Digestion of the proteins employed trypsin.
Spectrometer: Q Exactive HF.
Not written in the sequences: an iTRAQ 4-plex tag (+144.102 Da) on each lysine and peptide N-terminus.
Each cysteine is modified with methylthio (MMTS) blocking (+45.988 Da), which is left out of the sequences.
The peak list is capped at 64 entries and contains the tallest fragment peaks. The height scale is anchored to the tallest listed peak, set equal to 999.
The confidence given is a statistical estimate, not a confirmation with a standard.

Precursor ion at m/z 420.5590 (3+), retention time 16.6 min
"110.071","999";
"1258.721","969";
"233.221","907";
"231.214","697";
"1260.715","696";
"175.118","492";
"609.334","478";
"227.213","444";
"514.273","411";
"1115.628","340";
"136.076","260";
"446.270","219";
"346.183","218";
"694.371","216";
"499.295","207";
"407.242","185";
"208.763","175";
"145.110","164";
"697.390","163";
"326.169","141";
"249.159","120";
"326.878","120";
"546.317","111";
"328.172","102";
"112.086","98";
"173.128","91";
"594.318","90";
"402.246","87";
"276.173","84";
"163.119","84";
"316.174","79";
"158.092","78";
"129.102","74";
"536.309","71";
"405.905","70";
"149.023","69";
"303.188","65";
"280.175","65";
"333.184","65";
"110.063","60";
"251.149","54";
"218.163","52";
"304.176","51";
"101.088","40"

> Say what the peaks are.
H immonium at 110.07; R-NH3 immonium at 112.09; Y immonium at 136.08; tag ion at 145.11; y1-NH3 at 158.09; y1 at 175.12; b6++ at 326.17; b3-H2O at 328.17; y3 at 333.18; b3 at 346.18; y4 at 446.27; b5 at 514.27; y5 at 609.33

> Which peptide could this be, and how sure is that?
GGSPAHYISAR [0.99]

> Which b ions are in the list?
b3, b5 and b6.

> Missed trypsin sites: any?
There are none.

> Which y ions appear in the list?
y1, y3, y4 and y5.

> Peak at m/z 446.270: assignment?
m/z 446.270 represents y4, namely the last 4 residues (ISAR), charge 1+.